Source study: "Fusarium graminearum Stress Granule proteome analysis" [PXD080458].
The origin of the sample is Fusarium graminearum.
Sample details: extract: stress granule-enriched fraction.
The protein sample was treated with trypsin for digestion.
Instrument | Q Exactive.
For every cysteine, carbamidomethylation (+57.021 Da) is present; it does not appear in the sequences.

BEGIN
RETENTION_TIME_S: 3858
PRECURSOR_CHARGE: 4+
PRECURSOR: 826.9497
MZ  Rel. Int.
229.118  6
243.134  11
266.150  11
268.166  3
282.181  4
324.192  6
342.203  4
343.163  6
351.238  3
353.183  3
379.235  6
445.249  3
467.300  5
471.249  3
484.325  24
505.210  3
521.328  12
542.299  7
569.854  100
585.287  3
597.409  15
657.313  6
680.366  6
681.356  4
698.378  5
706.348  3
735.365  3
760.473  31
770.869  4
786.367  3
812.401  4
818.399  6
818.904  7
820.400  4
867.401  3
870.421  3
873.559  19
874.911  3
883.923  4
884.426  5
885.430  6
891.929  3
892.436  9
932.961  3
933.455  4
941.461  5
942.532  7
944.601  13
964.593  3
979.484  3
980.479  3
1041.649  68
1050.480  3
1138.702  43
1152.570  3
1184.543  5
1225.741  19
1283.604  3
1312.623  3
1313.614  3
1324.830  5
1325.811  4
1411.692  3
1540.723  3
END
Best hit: EIVENLNNADLDKNAEVVVSPPALYLPLVR
P(correct): 0.99
Not ruled out: none
Modified residues: none | Chemical formula: C148H242N38O47 | Calculated monoisotopic mass: 3303.7715 Da | Bonds covered: 15 of 29 | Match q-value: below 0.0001 | From protein: Triosephosphate isomerase (FUG_LOCUS103904, A0A2H3G528) | Residues: 22-51 | Stretches of unproven order: E1-I2, N7-E16, P27-R30
Peak labels: 229.118 int VE, 243.134 b2, 266.150 int PPA, 282.181 int PAL, 324.192 b3-H2O, 342.203 b3, 343.163 int VEN, 353.183 int SPPA, 379.235 int PPAL, 445.249 int PALY, 467.300 y4-NH3, 471.249 b4, 484.325 y4, 521.328 y9++, 542.299 int PPALY, 569.854 y10++, 585.287 b5, 597.409 y5, 680.366 b6-H2O, 698.378 b6, 760.473 y6, 818.399 b15-H2O++, 818.904 b15-NH3++, 873.559 y7, 891.929 b16++, 932.961 b17-NH3++, 933.455 b17-NH3++ isotope, 941.461 b17++, 944.601 y8, 979.484 b9-H2O, 980.479 b9-NH3, 1041.649 y9, 1138.702 y10, 1225.741 y11